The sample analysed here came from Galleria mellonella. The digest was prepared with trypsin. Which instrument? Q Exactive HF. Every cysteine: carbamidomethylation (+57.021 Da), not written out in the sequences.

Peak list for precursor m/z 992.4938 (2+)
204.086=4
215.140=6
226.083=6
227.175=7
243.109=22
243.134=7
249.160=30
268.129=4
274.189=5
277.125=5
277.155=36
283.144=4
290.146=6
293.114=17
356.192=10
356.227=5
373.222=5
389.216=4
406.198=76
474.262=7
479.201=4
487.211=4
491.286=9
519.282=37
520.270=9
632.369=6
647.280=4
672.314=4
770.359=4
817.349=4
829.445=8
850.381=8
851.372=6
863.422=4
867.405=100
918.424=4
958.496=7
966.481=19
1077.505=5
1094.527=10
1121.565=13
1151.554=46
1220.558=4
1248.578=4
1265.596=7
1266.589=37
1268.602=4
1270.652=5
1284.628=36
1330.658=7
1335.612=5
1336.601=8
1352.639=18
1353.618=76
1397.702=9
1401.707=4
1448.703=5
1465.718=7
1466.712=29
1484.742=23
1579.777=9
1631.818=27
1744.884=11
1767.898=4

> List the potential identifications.
IYELLSNGQVPSYMVDR [0.90]

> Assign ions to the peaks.
- 867.41: y7
- 406.20: b3
- 1151.55: y10
- 519.28: b4
- 277.16: b2
- 249.16: a2
- 966.48: y8
- 1352.64: y12
- 293.11: internal YE
- 1094.53: y9
- 491.29: a4
- 850.38: y7-NH3
- 243.13: internal EL
- 1465.72: y13
- 1265.60: y11
- 227.18: internal LL
- 215.14: internal EL-CO
- 290.15: y2
- 632.37: b5
- 1448.70: y13-NH3
- 1335.61: y12-NH3
- 1077.51: y9-NH3
- 1248.58: y11-NH3
- 389.22: y3
- 770.36: y6
- 479.20: internal PSYM

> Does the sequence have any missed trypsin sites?
The peptide contains none.